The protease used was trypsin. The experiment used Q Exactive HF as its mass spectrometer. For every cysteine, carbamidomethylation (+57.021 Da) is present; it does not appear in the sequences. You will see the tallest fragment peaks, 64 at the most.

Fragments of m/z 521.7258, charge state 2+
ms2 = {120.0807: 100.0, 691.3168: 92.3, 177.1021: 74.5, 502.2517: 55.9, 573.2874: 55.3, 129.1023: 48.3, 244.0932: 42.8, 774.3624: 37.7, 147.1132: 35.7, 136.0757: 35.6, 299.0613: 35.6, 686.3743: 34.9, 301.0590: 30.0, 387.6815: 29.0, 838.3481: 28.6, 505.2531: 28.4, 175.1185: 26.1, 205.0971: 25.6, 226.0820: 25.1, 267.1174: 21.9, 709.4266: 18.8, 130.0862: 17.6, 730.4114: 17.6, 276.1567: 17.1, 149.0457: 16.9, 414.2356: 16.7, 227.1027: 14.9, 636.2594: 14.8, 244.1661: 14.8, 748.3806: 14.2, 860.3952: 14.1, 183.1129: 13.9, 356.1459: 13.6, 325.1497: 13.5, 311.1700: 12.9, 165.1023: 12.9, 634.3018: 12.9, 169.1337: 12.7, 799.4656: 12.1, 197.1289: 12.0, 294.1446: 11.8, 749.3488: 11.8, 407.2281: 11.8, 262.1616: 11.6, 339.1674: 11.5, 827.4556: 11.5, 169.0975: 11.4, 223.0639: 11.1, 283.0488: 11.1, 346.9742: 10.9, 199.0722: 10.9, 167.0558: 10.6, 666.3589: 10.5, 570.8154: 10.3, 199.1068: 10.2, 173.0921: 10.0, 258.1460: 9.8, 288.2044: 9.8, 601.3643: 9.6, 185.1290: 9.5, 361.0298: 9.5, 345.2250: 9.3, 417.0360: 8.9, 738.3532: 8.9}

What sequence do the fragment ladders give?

Precursor m/z 521.7258 at 2+ works out to 1041.437 Da neutral mass.

Reading from the C-terminal end, the y series starts at water plus a proton (19.018):
y1 175.1185: +156.1007 = R
y2 288.2044: +113.0859 = L/I
y3 345.2250: +57.0206 = G
y4 505.2531: +160.0281 = C(+57.02)
y5 634.3018: +129.0487 = E
y6 691.3168: +57.0150 = G
y7 838.3481: +147.0313 = M(+15.99)
From the last y ion up to MH+: 204.10 = a gap that may be F + G (this step gives no order)

So far the sequence reads [204.10 Da]M(ox)GECGLR, with masses in place of the unread parts. I and L are not distinguished.

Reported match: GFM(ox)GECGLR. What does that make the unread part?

GF accounts for the 204.10 gap (calc. 204.090).
Calculated mass 1041.437 Da; observed 1041.437 Da.

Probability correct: 0.99
Peak assignments:
immonium F 120.0807
y1 175.1185
a2 177.1021
b2 205.0971
y2 288.2044
y3 345.2250
y4 505.2531
y5 634.3018
y6 691.3168
y7 838.3481